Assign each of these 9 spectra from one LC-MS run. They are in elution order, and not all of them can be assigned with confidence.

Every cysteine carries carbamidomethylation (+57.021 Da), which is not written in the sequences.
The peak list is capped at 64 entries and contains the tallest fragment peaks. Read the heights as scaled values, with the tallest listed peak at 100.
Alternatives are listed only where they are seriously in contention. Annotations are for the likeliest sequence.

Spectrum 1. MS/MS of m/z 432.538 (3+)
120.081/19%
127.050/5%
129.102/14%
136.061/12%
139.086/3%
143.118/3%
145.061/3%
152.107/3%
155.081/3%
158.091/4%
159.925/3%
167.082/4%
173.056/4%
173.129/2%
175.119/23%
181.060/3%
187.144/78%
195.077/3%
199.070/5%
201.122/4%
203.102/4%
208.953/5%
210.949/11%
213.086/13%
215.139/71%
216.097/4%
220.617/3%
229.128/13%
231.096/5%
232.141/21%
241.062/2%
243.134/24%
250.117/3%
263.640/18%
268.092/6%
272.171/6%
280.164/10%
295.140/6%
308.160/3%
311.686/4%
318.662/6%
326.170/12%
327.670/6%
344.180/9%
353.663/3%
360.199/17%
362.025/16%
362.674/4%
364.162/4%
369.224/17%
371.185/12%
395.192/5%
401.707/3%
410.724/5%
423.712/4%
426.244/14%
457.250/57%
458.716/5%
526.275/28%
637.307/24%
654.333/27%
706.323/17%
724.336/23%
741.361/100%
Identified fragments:
- y(7)-H3PO4, 741.361
- a(2), 215.139
- y(4), 457.250
- y(5)-H3PO4, 526.275
- b(6)-H2O, 654.333
- b(2), 243.134
- y(1), 175.119
- y(2), 232.141
- y(5)-H3PO4++, 263.640
- y(3), 360.199
- internal-ET-H2O, 213.086
- y(4)++, 229.128
- b(3)-H2O, 326.170
- y(7)-H3PO4++, 371.185
- b(3), 344.180
- y(6)-H3PO4++, 327.670
- internal-ET, 231.096
- internal-SQ, 216.097
- internal-ET-CO, 203.102
- y(1)-NH3, 158.091
- internal-LS, 201.122
- y(4)-NH3++, 220.617
- internal-LS-CO, 173.129
Candidate: LETLSQS[Phospho]PQGR, firm
Share of listed intensity explained: 56%; Cleavage: one end was not made by the enzyme

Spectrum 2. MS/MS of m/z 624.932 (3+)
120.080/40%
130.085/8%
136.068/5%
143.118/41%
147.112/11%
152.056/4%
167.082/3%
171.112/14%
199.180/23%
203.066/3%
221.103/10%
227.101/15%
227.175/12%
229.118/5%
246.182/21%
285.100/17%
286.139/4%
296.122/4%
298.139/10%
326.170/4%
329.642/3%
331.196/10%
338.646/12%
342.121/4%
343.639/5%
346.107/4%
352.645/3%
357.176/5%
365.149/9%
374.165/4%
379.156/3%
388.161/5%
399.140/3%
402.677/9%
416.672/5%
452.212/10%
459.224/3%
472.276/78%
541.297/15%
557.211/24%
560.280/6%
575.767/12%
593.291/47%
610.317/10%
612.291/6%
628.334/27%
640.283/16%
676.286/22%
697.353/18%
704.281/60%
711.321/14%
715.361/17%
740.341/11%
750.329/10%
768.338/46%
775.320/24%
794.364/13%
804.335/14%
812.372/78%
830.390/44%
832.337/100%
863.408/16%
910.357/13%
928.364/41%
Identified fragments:
- b(9), 832.337
- y(4), 472.276
- b(7), 704.281
- b(9)-CH4SO, 768.338
- y(8)-H3PO4, 830.390
- internal-GI-CO, 143.118
- y(8), 928.364
- imm F, 120.080
- y(6)-H3PO4, 628.334
- b(6), 557.211
- b(8), 775.320
- a(7), 676.286
- y(2), 246.182
- b(2), 285.100
- y(7)-H3PO4, 715.361
- b(7)-CH4SO, 640.283
- internal-PE, 227.101
- y(5)-H3PO4, 541.297
- internal-GI, 171.112
- b(8)-CH4SO, 711.321
- y(8)-H2O, 910.357
- y(1), 147.112
- b(2)-CH4SO, 221.103
- y(1)-NH3, 130.085
- b(9)++, 416.672
- b(8)++, 388.161
- internal-AGID, 357.176
- internal-ID, 229.118
- b(7)-H2O++, 343.639
- internal-GID, 286.139
- internal-PEV, 326.170
- b(3), 342.121
- internal-DS, 203.066
- b(7)++, 352.645
- b(8)-H2O++, 379.156
- b(4), 399.140
Candidate: M[Oxidation]HGGTGFAGIDSSS[Phospho]PEVK, good; alternatively M[Oxidation]HGGTGFAGIDSS[Phospho]SPEVK, speculative
Positional isomers that this scan does not fully resolve.
Share of listed intensity explained: 68%; Cleavage: one end was not made by the enzyme

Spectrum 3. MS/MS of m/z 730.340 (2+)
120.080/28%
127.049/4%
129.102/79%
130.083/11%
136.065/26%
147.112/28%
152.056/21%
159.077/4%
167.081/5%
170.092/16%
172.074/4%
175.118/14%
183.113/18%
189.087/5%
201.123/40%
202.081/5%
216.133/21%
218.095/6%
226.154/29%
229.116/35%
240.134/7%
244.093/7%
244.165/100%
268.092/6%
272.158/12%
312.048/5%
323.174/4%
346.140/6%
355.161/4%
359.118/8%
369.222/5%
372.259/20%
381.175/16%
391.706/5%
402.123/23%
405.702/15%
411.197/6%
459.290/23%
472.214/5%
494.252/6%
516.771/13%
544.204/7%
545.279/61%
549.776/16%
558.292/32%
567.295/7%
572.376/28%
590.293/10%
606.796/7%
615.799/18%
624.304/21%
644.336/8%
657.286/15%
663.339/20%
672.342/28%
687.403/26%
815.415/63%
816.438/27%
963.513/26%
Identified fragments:
- y(2), 244.165
- y(1)-H2O, 129.102
- a(2), 201.123
- b(2), 229.116
- y(2)-H2O, 226.154
- y(5), 572.376
- imm F, 120.080
- y(1), 147.112
- y(7), 816.438
- y(6), 687.403
- y(8), 963.513
- y(4), 459.290
- y(3), 372.259
- b(11)++, 657.286
- y(9)-H3PO4++, 516.771
- y(10)-H3PO4++, 567.295
Candidate: LDTS[Phospho]FEDLSKPK, good
Share of listed intensity explained: 47%; Cleavage: one end was not made by the enzyme

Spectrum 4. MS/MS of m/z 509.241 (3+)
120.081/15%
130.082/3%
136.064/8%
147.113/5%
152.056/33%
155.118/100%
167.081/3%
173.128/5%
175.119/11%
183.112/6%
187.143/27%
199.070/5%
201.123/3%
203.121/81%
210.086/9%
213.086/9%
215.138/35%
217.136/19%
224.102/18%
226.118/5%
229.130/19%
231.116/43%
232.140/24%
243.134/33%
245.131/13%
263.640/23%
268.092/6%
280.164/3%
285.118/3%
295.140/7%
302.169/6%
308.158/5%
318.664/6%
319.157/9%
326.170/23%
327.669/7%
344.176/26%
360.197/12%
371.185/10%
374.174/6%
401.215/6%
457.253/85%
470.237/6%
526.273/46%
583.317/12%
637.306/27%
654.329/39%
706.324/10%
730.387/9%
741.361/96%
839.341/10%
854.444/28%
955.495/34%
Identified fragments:
- y(7)-H3PO4, 741.361
- y(4), 457.253
- a(2), 203.121
- y(5)-H3PO4, 526.273
- b(2), 231.116
- y(6)-H3PO4, 654.329
- internal-TL, 215.138
- y(9)-H3PO4, 955.495
- internal-LE, 243.134
- y(8)-H3PO4, 854.444
- internal-TL-CO, 187.143
- y(2), 232.140
- y(5)-H3PO4++, 263.640
- internal-ML-CO, 217.136
- y(4)++, 229.130
- internal-ML, 245.131
- y(3), 360.197
- y(1), 175.119
- y(7)-H3PO4++, 371.185
- y(7), 839.341
- y(6)-H3PO4++, 327.669
- internal-MLE, 374.174
- internal-LS-H2O, 183.112
- internal-TLS, 302.169
- internal-LS-CO, 173.128
- internal-PQ, 226.118
- internal-LS, 201.123
Candidate: VMLETLSQS[Phospho]PQGR, firm
Share of listed intensity explained: 67%; Cleavage: one end was not made by the enzyme

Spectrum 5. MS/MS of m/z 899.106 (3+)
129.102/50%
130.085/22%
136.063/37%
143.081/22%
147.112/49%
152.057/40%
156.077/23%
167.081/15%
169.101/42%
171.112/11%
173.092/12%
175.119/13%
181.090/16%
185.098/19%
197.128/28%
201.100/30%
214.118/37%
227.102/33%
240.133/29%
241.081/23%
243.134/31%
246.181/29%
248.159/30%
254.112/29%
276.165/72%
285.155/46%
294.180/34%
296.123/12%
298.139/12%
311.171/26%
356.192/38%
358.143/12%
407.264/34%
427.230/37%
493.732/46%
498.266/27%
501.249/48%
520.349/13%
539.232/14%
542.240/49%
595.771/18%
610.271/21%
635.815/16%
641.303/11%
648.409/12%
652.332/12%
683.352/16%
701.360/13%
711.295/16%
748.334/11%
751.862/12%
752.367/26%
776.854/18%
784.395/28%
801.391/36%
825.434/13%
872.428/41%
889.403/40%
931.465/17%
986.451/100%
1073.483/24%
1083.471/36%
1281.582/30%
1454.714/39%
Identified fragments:
- y(1)-H2O, 129.102
- y(9)++, 542.240
- y(1), 147.112
- b(4), 285.155
- y(14)-H3PO4, 1454.714
- b(5), 356.192
- b(6), 427.230
- b(3), 214.118
- y(9), 1083.471
- y(2), 248.159
- y(11), 1281.582
- internal-AAP, 240.133
- b(7), 498.266
- b(2), 143.081
- y(1)-NH3, 130.085
- y(14)++, 776.854
- y(12)-H3PO4++, 635.815
- b(9)-H2O, 652.332
- y(11)++, 641.303
Candidate: AAAAAAAATM[Oxidation]ALAAPSSPTPES[Phospho]PTMLTK, fair; alternatively AAAAAAAATM[Oxidation]ALAAPSSPTPESPT[Phospho]MLTK, speculative
Positional isomers that this scan does not fully resolve.

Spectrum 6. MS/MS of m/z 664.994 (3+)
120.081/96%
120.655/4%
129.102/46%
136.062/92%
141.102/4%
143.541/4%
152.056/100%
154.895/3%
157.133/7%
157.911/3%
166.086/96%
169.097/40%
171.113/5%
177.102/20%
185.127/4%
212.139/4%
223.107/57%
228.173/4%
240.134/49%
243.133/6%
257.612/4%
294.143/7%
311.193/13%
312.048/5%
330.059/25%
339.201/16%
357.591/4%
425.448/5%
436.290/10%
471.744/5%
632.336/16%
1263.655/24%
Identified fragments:
- y(1), 166.086
- imm F, 120.081
- y(2), 223.107
- internal-PAA, 240.134
- b(13)-H3PO4, 1263.655
- internal-PAAV, 339.201
- y(7), 632.336
- b(4), 436.290
- y(3), 294.143
Candidate: KPPLPSSAS[Phospho]ESSLPAAVAGF, speculative; alternatively KPPLPSSASES[Phospho]SLPAAVAGF, speculative; alternatively KPPLPSSASESS[Phospho]LPAAVAGF, speculative; alternatively KPPLPSS[Phospho]ASESSLPAAVAGF, speculative
Positional isomers that this scan does not fully resolve.

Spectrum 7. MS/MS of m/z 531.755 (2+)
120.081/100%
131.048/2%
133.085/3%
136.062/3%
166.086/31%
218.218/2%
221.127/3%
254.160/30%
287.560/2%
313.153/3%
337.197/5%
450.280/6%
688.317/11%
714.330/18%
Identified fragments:
- imm F, 120.081
- y(1), 166.086
- b(2), 254.160
- b(4)-H3PO4, 450.280
- b(3)-H3PO4, 337.197
- y(2), 313.153
Candidate: RPT[Phospho]LTTFF, good; alternatively RPTLT[Phospho]TFF, speculative
Positional isomers that this scan does not fully resolve.
Share of listed intensity explained: 80%; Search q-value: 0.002; Cleavage: one end was not made by the enzyme

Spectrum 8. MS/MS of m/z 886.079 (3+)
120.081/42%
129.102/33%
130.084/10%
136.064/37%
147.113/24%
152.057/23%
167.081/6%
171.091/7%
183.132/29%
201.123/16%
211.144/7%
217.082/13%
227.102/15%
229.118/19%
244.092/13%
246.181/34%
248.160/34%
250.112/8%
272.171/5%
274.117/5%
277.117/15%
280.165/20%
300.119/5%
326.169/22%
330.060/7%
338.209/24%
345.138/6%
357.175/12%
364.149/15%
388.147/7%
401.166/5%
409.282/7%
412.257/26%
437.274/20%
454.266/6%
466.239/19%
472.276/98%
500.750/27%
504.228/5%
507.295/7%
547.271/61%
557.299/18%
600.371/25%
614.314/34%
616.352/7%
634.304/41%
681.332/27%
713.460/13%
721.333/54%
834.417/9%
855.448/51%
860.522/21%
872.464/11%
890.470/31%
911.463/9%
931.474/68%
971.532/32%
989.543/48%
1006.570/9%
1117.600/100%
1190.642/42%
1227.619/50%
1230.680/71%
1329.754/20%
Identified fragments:
- y(4), 472.276
- y(15)-H3PO4++, 855.448
- imm F, 120.081
- y(10), 1190.642
- y(2), 246.181
- y(1)-H2O, 129.102
- y(5), 600.371
- y(1), 147.113
- internal-PEV, 326.169
- y(7), 860.522
- b(2), 229.118
- a(2), 201.123
- internal-SEF, 364.149
- y(6), 713.460
- b(3), 357.175
- y(1)-NH3, 130.084
- internal-QSE, 345.138
- y(4)-H2O, 454.266
Candidate: IDQSEFEGFS[Phospho]FVNSEFLKPEVK, good
Share of listed intensity explained: 31%; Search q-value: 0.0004; Cleavage: one end was not made by the enzyme

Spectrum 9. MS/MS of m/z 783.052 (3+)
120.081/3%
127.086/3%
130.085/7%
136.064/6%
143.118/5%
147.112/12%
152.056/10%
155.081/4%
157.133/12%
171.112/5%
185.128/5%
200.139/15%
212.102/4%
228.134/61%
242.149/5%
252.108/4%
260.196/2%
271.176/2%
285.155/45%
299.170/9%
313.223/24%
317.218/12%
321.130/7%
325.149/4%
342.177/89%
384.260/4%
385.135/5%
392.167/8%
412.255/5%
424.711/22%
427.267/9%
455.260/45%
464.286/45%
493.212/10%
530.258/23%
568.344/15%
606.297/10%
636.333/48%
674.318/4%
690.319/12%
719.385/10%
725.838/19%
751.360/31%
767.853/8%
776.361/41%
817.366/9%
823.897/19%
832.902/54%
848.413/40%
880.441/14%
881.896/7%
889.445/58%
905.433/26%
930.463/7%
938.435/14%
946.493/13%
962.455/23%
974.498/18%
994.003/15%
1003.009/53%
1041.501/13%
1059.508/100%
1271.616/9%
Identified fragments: no assignments
Candidate: no peptide assigned

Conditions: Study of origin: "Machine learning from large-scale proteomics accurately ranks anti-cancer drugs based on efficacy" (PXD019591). The origin of the sample is Homo sapiens. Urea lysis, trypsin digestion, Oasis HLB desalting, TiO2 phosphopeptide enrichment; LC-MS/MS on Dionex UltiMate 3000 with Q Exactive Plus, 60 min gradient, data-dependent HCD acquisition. Conditions of this sample: material: cancer cell line. Digestion protease: trypsin. Instrument used: Q Exactive Plus.